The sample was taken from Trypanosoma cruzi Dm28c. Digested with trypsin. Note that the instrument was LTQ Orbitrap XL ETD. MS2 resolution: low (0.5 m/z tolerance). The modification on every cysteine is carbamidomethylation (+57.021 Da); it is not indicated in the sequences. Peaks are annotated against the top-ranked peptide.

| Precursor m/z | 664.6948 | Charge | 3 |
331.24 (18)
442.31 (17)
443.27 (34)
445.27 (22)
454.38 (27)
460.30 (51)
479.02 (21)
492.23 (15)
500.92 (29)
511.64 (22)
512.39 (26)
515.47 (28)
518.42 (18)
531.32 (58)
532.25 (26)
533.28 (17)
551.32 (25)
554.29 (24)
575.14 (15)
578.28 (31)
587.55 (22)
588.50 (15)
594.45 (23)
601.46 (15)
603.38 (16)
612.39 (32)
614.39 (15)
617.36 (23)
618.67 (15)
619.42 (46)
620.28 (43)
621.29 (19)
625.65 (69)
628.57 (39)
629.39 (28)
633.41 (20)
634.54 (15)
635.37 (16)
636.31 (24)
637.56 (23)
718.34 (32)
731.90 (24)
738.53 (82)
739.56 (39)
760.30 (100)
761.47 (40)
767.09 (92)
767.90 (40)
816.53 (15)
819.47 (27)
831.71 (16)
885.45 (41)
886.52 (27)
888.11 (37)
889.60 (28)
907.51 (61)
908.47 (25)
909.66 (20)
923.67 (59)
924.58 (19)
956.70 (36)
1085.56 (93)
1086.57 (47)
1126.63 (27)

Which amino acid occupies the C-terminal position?
Lysine, symbol K.

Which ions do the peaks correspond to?
760.30 y7+ | 1085.56 b10+ | 767.09 b14++ | 738.53 b7+ | 907.51 y8+ | 923.67 b17++ | 531.32 y5+ | 460.30 y4+ | 1086.57 b10+ isotope | 885.45 b8+ | 761.47 y7+ isotope | 739.56 b7+ isotope | 888.11 b16++ | 956.70 b9+ | 889.60 y16-H2O++ or y8-H2O+ | 454.38 y8++ | 886.52 b8+ isotope | 512.39 b5+ | 532.25 y5+ isotope | 908.47 y8+ isotope | 554.29 y10++ | 479.02 b9++ | 331.24 y3+ | 442.31 y4-H2O+ | 831.71 b15++

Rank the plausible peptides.
VPTDVLIFAEFTQAELAK
Certainty: 99%
Next best: none close

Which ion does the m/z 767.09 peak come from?
The peak at m/z 767.09 is b14++: the first 14 residues (VPTDVLIFAEFTQA), charge 2+.

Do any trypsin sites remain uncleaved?
No missed cleavages.

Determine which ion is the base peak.
m/z 760.30 corresponds to y7+, i.e. the last 7 residues (TQAELAK), charge 1+.

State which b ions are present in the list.
b5, b7, b8, b9, b10, b14, b15, b16 and b17.